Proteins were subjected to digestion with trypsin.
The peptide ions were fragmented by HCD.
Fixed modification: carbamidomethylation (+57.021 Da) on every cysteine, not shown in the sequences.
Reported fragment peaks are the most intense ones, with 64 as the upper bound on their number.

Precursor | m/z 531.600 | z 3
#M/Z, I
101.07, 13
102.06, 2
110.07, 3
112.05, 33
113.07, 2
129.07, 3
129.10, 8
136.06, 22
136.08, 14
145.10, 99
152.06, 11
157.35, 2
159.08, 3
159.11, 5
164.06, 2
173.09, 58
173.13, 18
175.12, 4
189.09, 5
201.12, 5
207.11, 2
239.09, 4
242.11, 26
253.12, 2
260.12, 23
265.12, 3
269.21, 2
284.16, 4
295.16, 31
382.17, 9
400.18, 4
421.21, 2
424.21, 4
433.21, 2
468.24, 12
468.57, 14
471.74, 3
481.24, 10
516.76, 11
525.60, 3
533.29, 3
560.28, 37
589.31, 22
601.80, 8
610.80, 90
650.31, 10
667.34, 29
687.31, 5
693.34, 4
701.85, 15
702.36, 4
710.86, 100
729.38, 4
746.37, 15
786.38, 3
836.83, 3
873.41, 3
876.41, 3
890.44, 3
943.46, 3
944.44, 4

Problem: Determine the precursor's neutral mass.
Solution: 1591.778 Da [(m/z − 1.00728) × 3].

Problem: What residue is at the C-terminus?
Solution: Arginine [R].

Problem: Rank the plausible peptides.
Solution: TASLTSAASVDGNRSR - probable, 90%

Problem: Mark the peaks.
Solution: 710.86 y14^2, 145.10 a2, 610.80 y12^2, 173.09 b2, 560.28 y11^2, 295.16 y5^2, 667.34 y13^2, 242.11 b3-18, 260.12 b3, 589.31 y5, 173.13 internal-SL-28, 701.85 y14-18^2, 746.37 y15^2, 516.76 y10^2, 481.24 y9^2, 601.80 y12-18^2, 189.09 internal-TS, 201.12 internal-SL, 687.31 y6-17, 944.44 y9-17, 175.12 y1, 159.08 internal-AS, 786.38 y7-17, 943.46 y9-18, 890.44 y8, 525.60 precursor-18^3

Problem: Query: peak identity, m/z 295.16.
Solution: The signal at m/z 295.16 is annotated y5^2: the last 5 residues (GNRSR), charge 2+.

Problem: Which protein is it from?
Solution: Protein NDRG2 (NDRG2, Q9UN36), residues 330 to 345.

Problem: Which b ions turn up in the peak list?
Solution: b2 and b3.

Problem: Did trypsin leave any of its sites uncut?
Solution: The chain stayed uncut after R14, which makes 1.